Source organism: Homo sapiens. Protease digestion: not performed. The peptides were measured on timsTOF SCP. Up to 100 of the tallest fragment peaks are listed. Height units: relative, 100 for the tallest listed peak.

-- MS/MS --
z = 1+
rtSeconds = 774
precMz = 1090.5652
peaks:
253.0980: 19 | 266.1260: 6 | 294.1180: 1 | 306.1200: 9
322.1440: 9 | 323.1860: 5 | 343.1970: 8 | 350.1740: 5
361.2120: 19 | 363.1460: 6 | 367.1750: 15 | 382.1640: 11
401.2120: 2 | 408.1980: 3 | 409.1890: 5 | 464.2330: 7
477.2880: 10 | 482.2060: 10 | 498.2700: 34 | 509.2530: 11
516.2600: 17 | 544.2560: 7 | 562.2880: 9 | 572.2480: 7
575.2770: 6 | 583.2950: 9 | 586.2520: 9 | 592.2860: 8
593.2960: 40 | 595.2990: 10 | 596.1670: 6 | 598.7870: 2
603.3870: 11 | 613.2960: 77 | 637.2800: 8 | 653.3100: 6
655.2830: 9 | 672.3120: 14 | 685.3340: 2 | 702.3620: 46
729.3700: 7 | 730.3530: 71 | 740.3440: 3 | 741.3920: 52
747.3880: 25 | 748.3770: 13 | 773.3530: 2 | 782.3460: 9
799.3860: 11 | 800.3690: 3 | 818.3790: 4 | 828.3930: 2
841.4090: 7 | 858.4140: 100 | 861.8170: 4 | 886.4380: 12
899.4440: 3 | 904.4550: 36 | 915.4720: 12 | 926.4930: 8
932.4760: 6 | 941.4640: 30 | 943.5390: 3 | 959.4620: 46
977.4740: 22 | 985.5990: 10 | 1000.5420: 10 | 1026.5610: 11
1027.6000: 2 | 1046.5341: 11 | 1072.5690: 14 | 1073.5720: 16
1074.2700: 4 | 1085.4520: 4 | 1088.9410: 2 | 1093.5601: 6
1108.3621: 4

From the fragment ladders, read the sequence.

At charge 1+, a precursor m/z of 1090.5652 gives a neutral mass of 1089.558 Da.

y ladder (C-terminus first), start = water + proton (19.018):
y ion 361.2120: +342.1942 = perhaps R + W (order unknown)
y ion 498.2700: +137.0580 = H
y ion 613.2960: +115.0260 = D
y ion 741.3920: +128.0960 = K
y ion 904.4550: +163.0630 = Y
Last y ion to whole peptide (MH+): 186.11 = perhaps S + V (order unknown)

Reading the b ions from the N-terminus, with a proton (1.007) as the start:
b ion 350.1740: +349.1667 = a gap (residues unknown)
b ion 593.2960: +243.1220 = perhaps D + K, or R + S (order unknown)
b ion 730.3530: +137.0570 = H
b ion 858.4140: +128.0610 = Q
b ion 959.4620: +101.0480 = T
Final b -> MH+ less water: 113.09 = L/I

These steps get as far as <186.11>YKDHQTL, leaving the gaps open. I and L are not distinguished.

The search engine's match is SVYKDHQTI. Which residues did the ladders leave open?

186.11 Da is SV, whose residues add up to 186.100.
The peptide's calculated mass is 1089.545 Da.

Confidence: secure, 99%
Identified fragments: {"int DH": 253.0980, "int HQ": 266.1260, "y3-H2O": 343.1970, "b3": 350.1740, "y3": 361.2120, "int HQT": 367.1750, "int DHQT": 482.2060, "y4": 498.2700, "int KDHQ": 509.2530, "int YKDH": 544.2560, "b5": 593.2960, "y5": 613.2960, "a6": 702.3620, "b6": 730.3530, "y6": 741.3920, "b7": 858.4140, "y7-H2O": 886.4380, "y7": 904.4550, "b8": 959.4620}